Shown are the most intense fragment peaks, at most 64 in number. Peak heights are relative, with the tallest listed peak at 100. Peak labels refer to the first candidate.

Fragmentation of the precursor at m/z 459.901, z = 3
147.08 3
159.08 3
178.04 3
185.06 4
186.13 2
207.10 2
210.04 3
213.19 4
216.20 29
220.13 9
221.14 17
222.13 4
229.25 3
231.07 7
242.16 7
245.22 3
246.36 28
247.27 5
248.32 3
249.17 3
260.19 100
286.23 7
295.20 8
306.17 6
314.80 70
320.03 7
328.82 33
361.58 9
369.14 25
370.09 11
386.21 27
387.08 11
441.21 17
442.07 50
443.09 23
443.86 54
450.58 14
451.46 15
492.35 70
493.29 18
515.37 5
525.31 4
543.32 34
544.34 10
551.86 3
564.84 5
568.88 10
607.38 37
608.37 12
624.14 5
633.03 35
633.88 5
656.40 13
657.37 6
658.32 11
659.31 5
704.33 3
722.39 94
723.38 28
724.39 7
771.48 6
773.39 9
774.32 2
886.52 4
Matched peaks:
y_1 147.08
y_4 492.35
y_5 607.38
y_6 722.39
y_6^2 361.58
y_9^2 568.88
y_10^2 633.03
b_2 242.16
b_4 543.32
b_5 656.40
b_5^2 328.82
b_6 771.48
b_7 886.52
b_7^2 443.86
y_5-H2O^2 295.20
y_6-H2O 704.33
b_4-H2O 525.31
a_4 515.37
b_6^2 or a_3 386.21
y_4 isotope 493.29
b_4 isotope 544.34
y_5 isotope 608.37
b_5 isotope 657.37
y_6 isotope 723.38
Peptide matches:
1. IKD[Carbamidomethyl]EIDDPFTK, probability 40%
2. IKDE[Carbamidomethyl]IDDPFTK, probability 35%
3. anything else, probability 25%
Measured neutral mass: 1376.681 Da

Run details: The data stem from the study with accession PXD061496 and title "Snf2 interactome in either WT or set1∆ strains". Material from Saccharomyces cerevisiae was analysed. Enzyme: trypsin. The experiment used Orbitrap Fusion as its mass spectrometer. Fragment m/z values are accurate only to about 0.5.